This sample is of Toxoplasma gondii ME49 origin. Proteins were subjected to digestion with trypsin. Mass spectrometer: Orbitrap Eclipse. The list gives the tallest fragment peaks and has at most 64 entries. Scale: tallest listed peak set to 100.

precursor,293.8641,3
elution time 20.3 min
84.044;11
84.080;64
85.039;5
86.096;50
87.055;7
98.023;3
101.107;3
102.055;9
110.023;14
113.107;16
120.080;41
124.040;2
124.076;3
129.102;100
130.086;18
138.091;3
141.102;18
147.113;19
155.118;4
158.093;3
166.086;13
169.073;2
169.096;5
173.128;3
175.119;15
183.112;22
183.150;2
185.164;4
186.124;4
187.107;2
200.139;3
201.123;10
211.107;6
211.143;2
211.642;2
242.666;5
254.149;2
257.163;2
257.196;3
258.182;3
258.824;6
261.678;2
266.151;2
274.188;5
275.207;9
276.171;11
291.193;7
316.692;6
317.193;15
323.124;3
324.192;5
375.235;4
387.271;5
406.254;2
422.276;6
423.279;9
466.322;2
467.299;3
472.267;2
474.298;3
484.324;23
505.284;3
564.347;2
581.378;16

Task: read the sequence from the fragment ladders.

Neutral mass 878.570 Da (precursor m/z 293.8641, 3+).

Start at 19.018 (water plus a proton) and follow the y series from the C-terminus:
y1 175.119: +156.101 = R
y2 274.188: +99.069 = V
y3 387.271: +113.083 = L/I
y4 484.324: +97.053 = P
y5 581.378: +97.054 = P
Going from the last y ion to the whole peptide (MH+): 298.20 = an unresolved gap

Sequence with mass gaps: {298.20}PPLVR. Each L may be isoleucine.

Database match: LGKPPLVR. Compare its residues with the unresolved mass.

Gap 298.20 -> LGK (298.200)
Total: 878.570 Da calculated, 878.570 Da from the precursor.

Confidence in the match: confident, 99%
Marked peaks:
84.080 → Imm-K-NH3
86.096 → Imm-L/I
484.324 → y4
141.102 → b3-H2O²⁺
581.378 → y5
175.119 → y1
291.193 → y5²⁺
274.188 → y2
387.271 → y3
242.666 → y4²⁺
375.235 → y7-NH3²⁺
467.299 → y4-NH3
158.093 → y1-NH3
101.107 → Imm-K
564.347 → y5-NH3
257.163 → y2-NH3